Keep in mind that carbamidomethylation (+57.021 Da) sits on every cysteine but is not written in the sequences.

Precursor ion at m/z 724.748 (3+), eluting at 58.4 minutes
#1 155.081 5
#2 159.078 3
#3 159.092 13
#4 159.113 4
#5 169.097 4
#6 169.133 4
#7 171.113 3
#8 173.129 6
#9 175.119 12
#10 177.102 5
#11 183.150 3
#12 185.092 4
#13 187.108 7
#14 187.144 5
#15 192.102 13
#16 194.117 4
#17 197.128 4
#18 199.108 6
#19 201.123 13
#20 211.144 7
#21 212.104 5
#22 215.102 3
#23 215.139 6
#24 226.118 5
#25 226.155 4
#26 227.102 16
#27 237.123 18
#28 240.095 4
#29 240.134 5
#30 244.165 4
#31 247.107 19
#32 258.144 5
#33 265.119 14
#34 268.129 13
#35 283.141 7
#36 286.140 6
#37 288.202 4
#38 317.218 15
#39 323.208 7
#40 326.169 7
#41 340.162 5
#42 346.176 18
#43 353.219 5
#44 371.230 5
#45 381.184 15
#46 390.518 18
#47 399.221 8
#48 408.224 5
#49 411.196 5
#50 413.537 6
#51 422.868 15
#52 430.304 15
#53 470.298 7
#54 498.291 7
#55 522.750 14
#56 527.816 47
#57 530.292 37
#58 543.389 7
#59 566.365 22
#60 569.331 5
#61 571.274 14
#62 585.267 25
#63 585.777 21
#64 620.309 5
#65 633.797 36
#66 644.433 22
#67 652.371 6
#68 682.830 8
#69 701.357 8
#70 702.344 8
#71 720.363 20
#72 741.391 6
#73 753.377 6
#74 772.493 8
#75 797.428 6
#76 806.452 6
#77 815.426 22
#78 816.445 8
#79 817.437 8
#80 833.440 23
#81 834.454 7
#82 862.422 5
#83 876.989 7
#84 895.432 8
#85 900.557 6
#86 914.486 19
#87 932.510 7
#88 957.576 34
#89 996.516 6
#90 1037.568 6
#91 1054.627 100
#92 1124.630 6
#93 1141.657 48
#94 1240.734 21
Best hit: YTVAPTSLVVSPGQQTLLGLK, probability 99%
Mods: none | Formula: C99H166N24O30 | Theoretical neutral mass: 2171.2202 Da | Matched intensity: 54% | Cleavages seen: 13 of 20 | Species: Homo sapiens
Fragment assignments: 155.08 [internal PG], 159.11 [y3^2], 169.10 [internal AP], 171.11 [internal VA], 173.13 [internal TV-CO], 185.09 [internal SP], 187.11 [internal VS], 187.14 [internal TL-CO], 197.13 [internal TL-H2O], 199.11 [internal PT], 201.12 [internal TV], 215.14 [internal TL], 237.12 [a2], 247.11 [b2-H2O], 265.12 [b2], 268.13 [internal PTS-H2O], 283.14 [internal PGQ], 286.14 [internal PTS], 317.22 [y3], 346.18 [b3-H2O], 399.22 [internal PTSL], 411.20 [internal PGQQ], 430.30 [y4], 498.29 [internal PTSLV], 527.82 [y10^2], 543.39 [y5], 644.43 [y6], 702.34 [b7-H2O], 720.36 [b7], 772.49 [y7], 815.43 [b8-H2O], 833.44 [b8], 900.56 [y8], 932.51 [b9], 957.58 [y9], 1054.63 [y10], 1124.63 [y11-NH3], 1141.66 [y11], 1240.73 [y12]

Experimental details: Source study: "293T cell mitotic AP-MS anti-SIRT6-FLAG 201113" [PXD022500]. Organism: Homo sapiens. Experimental condition: strain: HEK293T; material: cells; treatment: paclitaxel (mitotic arrest); time: mitosis; medium: DMEM with 10% fetal bovine serum; extract: anti-FLAG immunoprecipitation, in-gel digest. The enzyme used for digestion was trypsin. The peptide ions were fragmented by HCD; the mass spectrometer was Q Exactive HF.